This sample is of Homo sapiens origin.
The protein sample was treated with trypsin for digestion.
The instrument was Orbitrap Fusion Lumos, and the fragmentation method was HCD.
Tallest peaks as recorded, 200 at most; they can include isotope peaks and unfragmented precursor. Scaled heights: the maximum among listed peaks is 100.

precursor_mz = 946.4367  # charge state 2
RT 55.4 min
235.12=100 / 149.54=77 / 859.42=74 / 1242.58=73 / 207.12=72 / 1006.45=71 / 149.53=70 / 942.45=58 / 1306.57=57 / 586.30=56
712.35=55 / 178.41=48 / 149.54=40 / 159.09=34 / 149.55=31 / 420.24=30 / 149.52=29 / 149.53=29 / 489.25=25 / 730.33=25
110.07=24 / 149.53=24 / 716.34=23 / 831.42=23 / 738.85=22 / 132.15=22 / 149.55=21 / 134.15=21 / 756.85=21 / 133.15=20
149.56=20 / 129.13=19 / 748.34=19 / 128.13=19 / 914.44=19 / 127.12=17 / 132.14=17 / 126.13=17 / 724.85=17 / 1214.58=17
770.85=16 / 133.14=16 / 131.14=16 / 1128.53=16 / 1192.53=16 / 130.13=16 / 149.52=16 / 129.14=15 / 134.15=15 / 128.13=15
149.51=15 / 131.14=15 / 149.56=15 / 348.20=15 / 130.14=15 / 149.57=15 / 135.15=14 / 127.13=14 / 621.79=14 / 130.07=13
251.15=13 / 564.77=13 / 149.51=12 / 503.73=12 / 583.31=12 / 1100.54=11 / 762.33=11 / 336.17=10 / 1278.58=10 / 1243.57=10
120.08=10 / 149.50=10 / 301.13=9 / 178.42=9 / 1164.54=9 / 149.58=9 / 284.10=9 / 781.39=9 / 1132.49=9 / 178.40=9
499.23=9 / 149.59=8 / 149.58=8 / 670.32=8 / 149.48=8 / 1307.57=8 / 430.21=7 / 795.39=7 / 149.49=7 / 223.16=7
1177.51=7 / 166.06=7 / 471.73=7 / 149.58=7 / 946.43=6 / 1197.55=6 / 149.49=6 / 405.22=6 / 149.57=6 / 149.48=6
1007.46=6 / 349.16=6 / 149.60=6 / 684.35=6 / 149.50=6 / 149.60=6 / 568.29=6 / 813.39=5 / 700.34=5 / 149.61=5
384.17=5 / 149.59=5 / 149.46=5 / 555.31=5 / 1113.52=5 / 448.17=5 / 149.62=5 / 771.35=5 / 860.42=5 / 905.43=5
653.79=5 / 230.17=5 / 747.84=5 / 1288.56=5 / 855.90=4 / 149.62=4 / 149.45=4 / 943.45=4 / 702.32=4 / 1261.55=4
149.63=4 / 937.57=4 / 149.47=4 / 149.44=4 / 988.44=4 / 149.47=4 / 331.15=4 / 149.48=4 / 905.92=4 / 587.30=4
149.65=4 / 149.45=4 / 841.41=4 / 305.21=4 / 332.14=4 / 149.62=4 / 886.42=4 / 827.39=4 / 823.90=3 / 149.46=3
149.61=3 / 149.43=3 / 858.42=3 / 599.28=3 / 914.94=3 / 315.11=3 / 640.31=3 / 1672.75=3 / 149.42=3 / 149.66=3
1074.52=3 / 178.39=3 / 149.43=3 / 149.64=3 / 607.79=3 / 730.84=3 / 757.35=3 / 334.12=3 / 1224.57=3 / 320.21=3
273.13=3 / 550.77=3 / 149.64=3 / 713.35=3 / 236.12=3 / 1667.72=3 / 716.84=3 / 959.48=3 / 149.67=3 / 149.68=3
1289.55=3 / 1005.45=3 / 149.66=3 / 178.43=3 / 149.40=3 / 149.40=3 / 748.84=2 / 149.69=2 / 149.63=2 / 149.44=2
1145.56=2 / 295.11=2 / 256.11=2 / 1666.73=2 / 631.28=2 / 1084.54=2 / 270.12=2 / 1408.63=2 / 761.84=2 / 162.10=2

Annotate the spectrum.
| m/z | ion |
|---|---|
| 110.07 | Imm-H |
| 120.08 | Imm-F |
| 126.13 | tag reporter |
| 127.12 | tag reporter |
| 127.13 | tag reporter |
| 128.13 | tag reporter |
| 128.13 | tag reporter |
| 129.13 | tag reporter |
| 129.14 | tag reporter |
| 130.13 | tag reporter |
| 130.14 | tag reporter |
| 131.14 | tag reporter |
| 131.14 | tag reporter |
| 132.14 | tag reporter |
| 132.15 | tag reporter |
| 133.14 | tag reporter |
| 133.15 | tag reporter |
| 134.15 | tag reporter |
| 134.15 | tag reporter |
| 135.15 | tag reporter |
| 159.09 | Imm-W |
| 305.21 | cleaved tag |
| 348.20 | int PHL |
| 349.16 | int NPH |
| 405.22 | int PHLG |
| 420.24 | b(1) |
| 448.17 | int M[+15.9949]WN |
| 489.25 | y(4) |
| 555.31 | a(2) |
| 583.31 | b(2) |
| 586.30 | y(5) |
| 587.30 | y(5) M+1 |
| 684.35 | a(3) |
| 700.34 | y(6) |
| 712.35 | b(3) |
| 713.35 | b(3) M+1 |
| 761.84 | b(9)-H2O++ |
| 762.33 | b(9)-NH3++ |
| 770.85 | b(9)++ |
| 771.35 | b(9)++ M+1 |
| 827.39 | b(10)++ |
| 831.42 | a(4) |
| 841.41 | b(4)-H2O |
| 855.90 | b(11)++ |
| 859.42 | b(4) |
| 860.42 | b(4) M+1 |
| 886.42 | y(7) |
| 914.44 | p-CH4SO++ |
| 914.94 | p-CH4SO++ M+1 |
| 942.45 | b(5)-CH4SO |
| 943.45 | b(5)-CH4SO M+1 |
| 946.43 | p++ |
| 988.44 | b(5)-H2O |
| 1006.45 | b(5) |
| 1007.46 | b(5) M+1 |
| 1128.53 | b(6)-CH4SO |
| 1164.54 | a(6) |
| 1192.53 | b(6) |
| 1242.58 | b(7)-CH4SO |
| 1243.57 | b(7)-CH4SO M+1 |
| 1278.58 | a(7) |
| 1288.56 | b(7)-H2O |
| 1289.55 | b(7)-H2O M+1 |
| 1306.57 | b(7) |
| 1307.57 | b(7) M+1 |
| 1408.63 | y(11)-CH4SO |

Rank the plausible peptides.
#1 [+304.2071]-DYEFM[+15.9949]WNPHLGY, probability 0.99